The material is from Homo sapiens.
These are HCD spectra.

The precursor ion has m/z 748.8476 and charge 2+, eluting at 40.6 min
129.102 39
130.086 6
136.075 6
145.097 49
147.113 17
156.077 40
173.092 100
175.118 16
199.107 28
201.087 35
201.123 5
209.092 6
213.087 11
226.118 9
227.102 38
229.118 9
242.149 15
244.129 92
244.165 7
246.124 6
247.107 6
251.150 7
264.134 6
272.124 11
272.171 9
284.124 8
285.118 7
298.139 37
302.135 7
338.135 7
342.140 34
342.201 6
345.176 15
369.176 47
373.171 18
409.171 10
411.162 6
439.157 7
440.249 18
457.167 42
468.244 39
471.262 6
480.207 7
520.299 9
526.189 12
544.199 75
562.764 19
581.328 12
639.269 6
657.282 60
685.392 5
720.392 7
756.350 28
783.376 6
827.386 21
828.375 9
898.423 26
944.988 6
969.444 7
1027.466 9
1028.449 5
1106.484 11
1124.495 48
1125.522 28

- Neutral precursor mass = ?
  1495.681 Da. Working: subtract the proton mass 1.00728 from the m/z, then multiply by 2.

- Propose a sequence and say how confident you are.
  1) TAAEPEAAVISN[+0.9840]GEH, 0.99

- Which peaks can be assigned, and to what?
  - y1, 156.077
- y2, 285.118
- y3, 342.140
- y4, 457.167
- y5, 544.199
- y6, 657.282
- y7, 756.350
- y8, 827.386
- y9, 898.423
- y10, 1027.466
- y11++, 562.764
- b2, 173.092
- b3, 244.129
- b4, 373.171
- y4-H2O, 439.157
- y5-H2O, 526.189
- y6-H2O, 639.269
- b3-H2O, 226.118
- a2, 145.097
- a4, 345.176
- EP-CO internal, 199.107
- AE internal, 201.087
- IS internal, 201.123
- EP-H2O internal, 209.092
- EP internal, 227.102
- AAV internal, 242.149
- AAE internal, 272.124
- AEP internal, 298.139
- AAEP internal, 369.176
- PEAAV internal, 468.244
- PEAAVI internal, 581.328

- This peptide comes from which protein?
  Hydroxymethylglutaryl-CoA synthase, cytoplasmic (HMGCS1, Q01581), residues 506 to 520.

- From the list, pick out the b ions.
  b2, b3 and b4.

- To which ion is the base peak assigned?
  m/z 173.092 is labelled b2, which refers to the first 2 residues (TA), charge 1+.